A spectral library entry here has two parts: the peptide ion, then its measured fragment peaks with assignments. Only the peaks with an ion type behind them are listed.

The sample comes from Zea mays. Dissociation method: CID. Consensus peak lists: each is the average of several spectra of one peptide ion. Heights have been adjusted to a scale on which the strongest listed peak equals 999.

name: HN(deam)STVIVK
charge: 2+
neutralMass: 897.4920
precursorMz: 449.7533
MZ: [246.176, 253.087, 286.096, 304.104, 340.119, 403.177, 423.155, 441.163, 512.238, 522.222, 523.218, 540.232, 625.320, 635.307, 646.404, 653.314, 724.383, 752.383, 761.429]
intensity: [45, 166, 88, 78, 66, 117, 113, 101, 345, 512, 36, 999, 450, 118, 124, 572, 85, 151, 234]
ion: ["y2", "b2", "int. N(deam)ST-H2O", "int. N(deam)ST", "b3", "int. N(deam)STV", "b4-H2O", "b4", "a5", "b5-H2O", "b5-H2O isotope", "b5", "a6", "b6-H2O", "y6", "b6", "a7", "b7", "y7"]
Chance of being right: 0.99